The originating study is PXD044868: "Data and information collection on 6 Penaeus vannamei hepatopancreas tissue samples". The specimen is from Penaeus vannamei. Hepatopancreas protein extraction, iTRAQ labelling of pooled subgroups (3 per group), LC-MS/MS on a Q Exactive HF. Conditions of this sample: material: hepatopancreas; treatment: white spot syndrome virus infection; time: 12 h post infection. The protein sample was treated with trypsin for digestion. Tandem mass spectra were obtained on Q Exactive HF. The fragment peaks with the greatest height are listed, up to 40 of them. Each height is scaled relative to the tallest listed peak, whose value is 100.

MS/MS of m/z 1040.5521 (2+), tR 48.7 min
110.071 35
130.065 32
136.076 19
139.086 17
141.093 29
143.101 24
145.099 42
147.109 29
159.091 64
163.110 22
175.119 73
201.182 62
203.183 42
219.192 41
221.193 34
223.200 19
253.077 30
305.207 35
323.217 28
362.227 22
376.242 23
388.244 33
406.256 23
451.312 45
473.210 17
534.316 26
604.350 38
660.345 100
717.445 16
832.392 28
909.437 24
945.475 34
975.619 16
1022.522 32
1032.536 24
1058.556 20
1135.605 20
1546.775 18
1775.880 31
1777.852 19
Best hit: [iTRAQ8plex]-TQSC[Carbamidomethyl]QLILGDAVWER, probable
PTMs: an iTRAQ 8-plex tag on the N-terminus and carbamidomethylation on C4; Chemical formula: C83[13C]7H146N25[15N]O28S; Precursor mass error: +8.2 ppm; Intensity explained: 37%; Bonds covered: 8 of 14; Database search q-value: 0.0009; Source protein: Beta-1,3-glucan-binding protein (C7M84_006714, A0A3R7PKG4); Residues: 187-201; Observed mass: 2079.090 Da; Order taken from the database: S3-Q5, G9-D10, A11-E14
Peaks accounted for:
y1 +R 175.119
y5 660.345
y7 +GD 832.392
y8 +L 945.475
y9 +I 1058.556
y13 1546.775
b1 +[iTRAQ8plex]-T 406.256
b2 +Q 534.316
b5 +SC[Carbamidomethyl]Q 909.437
b6 +L 1022.522
b7 +I 1135.605
y3-NH3 473.210
imm. W 159.091